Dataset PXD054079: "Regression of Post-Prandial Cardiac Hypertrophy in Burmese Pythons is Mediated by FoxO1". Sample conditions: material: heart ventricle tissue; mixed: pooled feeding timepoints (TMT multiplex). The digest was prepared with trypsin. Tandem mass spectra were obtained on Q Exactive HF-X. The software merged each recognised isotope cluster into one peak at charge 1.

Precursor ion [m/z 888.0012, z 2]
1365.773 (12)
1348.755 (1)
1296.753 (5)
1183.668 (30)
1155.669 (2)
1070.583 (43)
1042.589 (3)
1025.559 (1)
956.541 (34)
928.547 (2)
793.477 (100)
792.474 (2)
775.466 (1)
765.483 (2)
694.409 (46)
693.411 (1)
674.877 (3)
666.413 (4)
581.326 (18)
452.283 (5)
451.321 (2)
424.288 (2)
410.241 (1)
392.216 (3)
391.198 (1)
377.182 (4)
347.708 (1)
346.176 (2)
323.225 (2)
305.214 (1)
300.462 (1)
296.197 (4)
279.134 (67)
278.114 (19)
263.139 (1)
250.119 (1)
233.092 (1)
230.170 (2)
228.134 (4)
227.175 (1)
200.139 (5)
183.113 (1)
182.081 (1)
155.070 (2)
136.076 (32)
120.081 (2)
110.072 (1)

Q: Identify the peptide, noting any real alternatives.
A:
1. [TMTpro]-FEIVYNLLSLPY	secure

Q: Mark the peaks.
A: 120.081 imm. F | 136.076 imm. Y | 182.081 y1 | 200.139 int(NL-CO) | 227.175 int(LL) | 228.134 int(NL) | 250.119 int(YN-CO) | 263.139 int(VY) | 278.114 int(YN) | 279.134 y2 | 305.214 whole tag | 377.182 int(VYN) | 391.198 int(YNL) | 392.216 y3 | 424.288 a1 | 452.283 b1 | 581.326 b2 | 666.413 a3 | 694.409 b3 | 765.483 a4 | 775.466 b4-H2O | 793.477 b4 | 928.547 a5 | 956.541 b5 | 1042.589 a6 | 1070.583 b6 | 1155.669 a7 | 1183.668 b7 | 1296.753 b8 | 1365.773 b9-H2O

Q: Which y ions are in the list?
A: y1, y2 and y3.